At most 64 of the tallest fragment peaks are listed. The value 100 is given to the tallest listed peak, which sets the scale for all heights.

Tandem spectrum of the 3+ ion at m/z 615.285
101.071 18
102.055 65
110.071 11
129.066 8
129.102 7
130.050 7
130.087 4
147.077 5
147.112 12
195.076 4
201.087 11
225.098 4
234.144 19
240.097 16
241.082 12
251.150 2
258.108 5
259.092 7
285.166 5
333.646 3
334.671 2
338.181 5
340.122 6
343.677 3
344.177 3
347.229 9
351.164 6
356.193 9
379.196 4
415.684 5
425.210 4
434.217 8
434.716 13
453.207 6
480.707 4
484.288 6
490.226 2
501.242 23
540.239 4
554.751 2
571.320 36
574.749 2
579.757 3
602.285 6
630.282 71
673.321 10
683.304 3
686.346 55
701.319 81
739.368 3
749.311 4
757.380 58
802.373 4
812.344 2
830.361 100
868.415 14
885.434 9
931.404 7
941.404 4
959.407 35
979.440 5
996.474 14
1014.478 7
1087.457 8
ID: RQSEEAEEQAN[+0.9840]SHLSK
Est. probability: 99%
Modifications: deamidation on N11; Molecular formula: C73H118N24O32; Share of listed intensity explained: 93%; Cleavages seen: 13 of 15; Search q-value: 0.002; Observed mass: 1842.833 Da; Residues whose order the peaks leave open: R1-Q2, S3-E4
Annotated peaks:
- imm(Q), 101.07
- imm(E), 102.06
- imm(H), 110.07
- y1-H2O, 129.10
- y1-NH3, 130.09
- y1, 147.11
- internal-EA, 201.09
- internal-SH, 225.10
- y2, 234.14
- internal-EQ-H2O, 240.10
- internal-EE-H2O, 241.08
- internal-HL, 251.15
- internal-EQ, 258.11
- internal-EE, 259.09
- b2, 285.17
- y6-H2O++, 334.67
- internal-SHL, 338.18
- internal-N[+0.9840]SH, 340.12
- y6++, 343.68
- y3, 347.23
- b6++, 351.16
- y7++, 379.20
- b7++, 415.68
- internal-SHLS, 425.21
- y8-H2O++, 434.22
- y8-NH3++, 434.72
- internal-N[+0.9840]SHL, 453.21
- y4, 484.29
- b4, 501.24
- y5, 571.32
- b10++, 579.76
- a5, 602.29
- b5, 630.28
- a6, 673.32
- b6-H2O, 683.30
- y6, 686.35
- b6, 701.32
- y7-H2O, 739.37
- b13++, 749.31
- y7, 757.38
- b7-H2O, 812.34
- b7, 830.36
- y8-NH3, 868.42
- y8, 885.43
- a8, 931.40
- b8-H2O, 941.40
- b8, 959.41
- y9-H2O, 996.47
- y9, 1014.48
- b9, 1087.46

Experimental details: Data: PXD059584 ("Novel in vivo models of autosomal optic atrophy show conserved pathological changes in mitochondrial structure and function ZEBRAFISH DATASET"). Sampled organism(s): Danio rerio. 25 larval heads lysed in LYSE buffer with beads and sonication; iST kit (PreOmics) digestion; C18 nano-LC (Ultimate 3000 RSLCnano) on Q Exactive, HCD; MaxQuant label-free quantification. Sample details: material: larval heads. Proteolysis was carried out with trypsin. Data acquired on Q Exactive. The software merged each recognised isotope cluster into one peak at charge 1.